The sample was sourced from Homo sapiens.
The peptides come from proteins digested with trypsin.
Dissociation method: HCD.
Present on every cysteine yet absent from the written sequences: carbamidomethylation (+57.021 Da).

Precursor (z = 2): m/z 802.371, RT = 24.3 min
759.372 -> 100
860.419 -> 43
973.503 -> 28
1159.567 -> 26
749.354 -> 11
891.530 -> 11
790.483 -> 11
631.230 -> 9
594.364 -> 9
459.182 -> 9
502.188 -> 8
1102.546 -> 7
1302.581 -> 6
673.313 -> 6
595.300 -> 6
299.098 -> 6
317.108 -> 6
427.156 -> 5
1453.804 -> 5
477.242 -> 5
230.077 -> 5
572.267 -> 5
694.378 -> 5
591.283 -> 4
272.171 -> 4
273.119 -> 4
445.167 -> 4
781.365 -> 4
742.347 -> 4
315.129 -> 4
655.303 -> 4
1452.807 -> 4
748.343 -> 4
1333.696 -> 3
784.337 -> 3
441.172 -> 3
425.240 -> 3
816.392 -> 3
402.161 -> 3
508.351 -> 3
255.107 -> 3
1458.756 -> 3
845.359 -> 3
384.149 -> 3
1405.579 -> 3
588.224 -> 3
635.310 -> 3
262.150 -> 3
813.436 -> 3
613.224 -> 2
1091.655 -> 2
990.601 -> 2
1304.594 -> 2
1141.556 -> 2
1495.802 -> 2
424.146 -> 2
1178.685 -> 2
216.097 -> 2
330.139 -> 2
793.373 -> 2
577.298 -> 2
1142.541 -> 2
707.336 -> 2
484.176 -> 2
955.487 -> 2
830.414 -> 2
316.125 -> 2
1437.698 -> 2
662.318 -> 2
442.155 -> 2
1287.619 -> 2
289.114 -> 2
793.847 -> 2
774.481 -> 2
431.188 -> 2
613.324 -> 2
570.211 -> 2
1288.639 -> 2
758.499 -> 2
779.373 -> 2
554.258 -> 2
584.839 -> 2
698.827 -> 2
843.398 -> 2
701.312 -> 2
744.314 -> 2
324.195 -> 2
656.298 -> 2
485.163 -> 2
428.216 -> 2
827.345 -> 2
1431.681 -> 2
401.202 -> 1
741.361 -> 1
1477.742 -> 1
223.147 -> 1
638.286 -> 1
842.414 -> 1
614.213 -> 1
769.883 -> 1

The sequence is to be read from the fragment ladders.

The precursor ion at m/z 802.371 carries charge 2+, so its neutral mass is 1602.727 Da.

In the y series, reading runs from the C-terminus and begins at water plus a proton (19.018):
y2 262.150: +243.132 = a gap that fits D + K, or R + S (order open)
y4 477.242: +215.092 = a gap that fits N + T, or Q + S (order open)
y5 591.283: +114.041 = N
y6 662.318: +71.035 = A
y7 759.372: +97.054 = P
y8 860.419: +101.047 = T
y9 973.503: +113.084 = L/I
y10 1102.546: +129.043 = E
y11 1159.567: +57.021 = G
y12 1287.619: +128.052 = Q
y14 1431.681: +144.062 = a gap that fits G + S (order open)
Last y ion to whole peptide (MH+): 172.05 = a gap that fits D + G (order open)

b series (read from the N-terminus; start 1.007, a proton):
b2 230.077: +229.070 = a gap that fits D + N (order open)
b3 317.108: +87.031 = S
b4 445.167: +128.059 = Q
b5 502.188: +57.021 = G
b6 631.230: +129.042 = E
b7 744.314: +113.084 = L/I
b8 845.359: +101.045 = T

From b 230.077, y 1431.681 and the neutral mass: 57.02 = G

The steps fix (172.05 Da)GSQGELTPAN(215.092 Da)(243.132 Da), where a mass stands for residues that they leave open. Leu and Ile weigh the same, so both are written L.

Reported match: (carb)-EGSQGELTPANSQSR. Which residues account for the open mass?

172.05: (carb)-E, 172.048 by calculation
215.092: SQ, 215.091 by calculation
243.132: SR, 243.133 by calculation
Calculated mass 1602.723 Da; observed 1602.727 Da.

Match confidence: 99%
Peak identities: 759.37 (y7), 860.42 (y8), 973.50 (y9), 1159.57 (y11), 631.23 (b6), 502.19 (b5), 1102.55 (y10), 299.10 (b3-H2O), 317.11 (b3), 427.16 (b4-H2O), 477.24 (y4), 230.08 (b2), 591.28 (y5), 273.12 (int GSQ), 445.17 (b4), 742.35 (y7-NH3), 315.13 (int QGE), 402.16 (int SQGE), 255.11 (int GSQ-H2O), 845.36 (b8), 635.31 (y12-H2O++), 262.15 (y2), 613.22 (b6-H2O), 1141.56 (y11-H2O), 216.10 (int SQ), 330.14 (int NSQ), 1142.54 (y11-NH3), 707.34 (y14-H2O++), 484.18 (b5-H2O), 955.49 (y9-H2O), 662.32 (y6), 1287.62 (y12), 289.11 (a3), 793.85 (precursor-NH3++), 843.40 (y8-NH3), 744.31 (b7), 485.16 (b5-NH3), 827.35 (b8-H2O), 1431.68 (y14), 401.20 (int GELT), 741.36 (y7-H2O), 842.41 (y8-H2O)